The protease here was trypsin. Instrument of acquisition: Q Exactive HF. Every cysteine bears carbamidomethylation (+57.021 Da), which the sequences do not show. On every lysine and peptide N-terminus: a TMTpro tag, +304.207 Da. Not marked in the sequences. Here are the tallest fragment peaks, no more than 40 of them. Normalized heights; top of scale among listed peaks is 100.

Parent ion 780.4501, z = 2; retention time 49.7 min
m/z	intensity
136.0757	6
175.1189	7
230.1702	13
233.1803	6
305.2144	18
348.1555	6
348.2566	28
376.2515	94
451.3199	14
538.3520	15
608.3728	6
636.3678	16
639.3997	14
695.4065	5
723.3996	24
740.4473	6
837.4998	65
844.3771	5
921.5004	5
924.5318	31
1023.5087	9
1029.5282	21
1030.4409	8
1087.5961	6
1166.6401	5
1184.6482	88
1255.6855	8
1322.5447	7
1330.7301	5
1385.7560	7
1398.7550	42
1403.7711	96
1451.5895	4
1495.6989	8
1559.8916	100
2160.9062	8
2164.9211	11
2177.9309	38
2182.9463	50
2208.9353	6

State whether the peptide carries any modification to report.
None.

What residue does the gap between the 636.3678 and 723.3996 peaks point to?
A residue mass of 87.0320, that of serine (S), matches the observed gap of 87.0318.

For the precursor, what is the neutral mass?
1558.886 Da = 2 × (m/z − 1.00728).

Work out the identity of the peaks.
parent (1559.8916); b1 (376.2515); y8 (1184.6482); y5 (837.4998); y6 (924.5318); a1 (348.2566); b4 (723.3996); tag ion (305.2144); b3 (636.3678); y2 (538.3520); y1 (451.3199); y3 (639.3997); a3 (608.3728); internal PYS (348.1555); imm(Y) (136.0757); y4 (740.4473); y7 (1087.5961); y8-H2O (1166.6401); a4 (695.4065); b6 (921.5004)

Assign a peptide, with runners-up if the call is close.
APYSPTTSK [99%]
Likely interfering peptide: SGGRPEEYEGEYQCFAR (3+, m/z 780.36): y1 (175.1189); y6 (844.3771); y8 (1030.4409); y10 (1322.5447); y11 (1451.5895); b11 (1495.6989)